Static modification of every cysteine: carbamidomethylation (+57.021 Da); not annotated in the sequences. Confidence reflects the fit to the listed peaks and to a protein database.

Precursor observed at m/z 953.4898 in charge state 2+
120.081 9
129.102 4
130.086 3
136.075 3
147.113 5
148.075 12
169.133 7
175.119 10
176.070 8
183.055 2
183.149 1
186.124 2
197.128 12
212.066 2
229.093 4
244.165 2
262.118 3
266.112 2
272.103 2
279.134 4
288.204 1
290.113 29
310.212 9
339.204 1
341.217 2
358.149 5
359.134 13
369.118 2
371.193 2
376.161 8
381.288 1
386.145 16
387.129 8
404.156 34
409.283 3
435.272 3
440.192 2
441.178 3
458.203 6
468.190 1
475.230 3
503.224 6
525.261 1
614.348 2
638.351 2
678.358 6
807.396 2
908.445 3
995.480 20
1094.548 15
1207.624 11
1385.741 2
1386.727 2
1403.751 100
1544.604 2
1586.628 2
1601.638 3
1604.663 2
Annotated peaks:
| m/z | ion |
|---|---|
| 120.08 | F immonium |
| 148.08 | a1 |
| 169.13 | VP-28 internal |
| 175.12 | y1 |
| 176.07 | b1 |
| 197.13 | VP internal |
| 229.09 | NN internal |
| 262.12 | a2 |
| 272.10 | b2-18 |
| 288.20 | y2 |
| 290.11 | b2 |
| 310.21 | PVI internal |
| 376.16 | a3 |
| 386.15 | b3-18 |
| 387.13 | b3-17 |
| 404.16 | b3 |
| 409.28 | VPVI internal |
| 435.27 | y3 |
| 475.23 | a4 |
| 503.22 | b4 |
| 678.36 | y5 |
| 807.40 | y6 |
| 908.45 | y7 |
| 995.48 | y8 |
| 1094.55 | y9 |
| 1207.62 | y10 |
| 1385.74 | y12-18 |
| 1386.73 | y12-17 |
| 1403.75 | y12 |
Possible sequences:
1) (fo)-FNNVPVIVSTENEFIR - 85%
2) anything else - 15%
Modifications: formylation on the N-terminus; Molecular formula: C86H132N22O27; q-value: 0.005; Protein match: Uncharacterized protein LOC118270667 (LOC118270667, A0A9R0EWV4); Protein's organism: Spodoptera frugiperda; Measured neutral mass: 1904.965 Da; Order not fixed by the main ion series: P5-V6, N12-E13

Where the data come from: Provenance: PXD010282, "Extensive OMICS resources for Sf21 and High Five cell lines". Species in the dataset: Spodoptera frugiperda and Trichoplusia ni. Proteolysis was carried out with trypsin. Peaks come from MaxQuant's processed lists, in which most multiply charged fragments are given as 1+.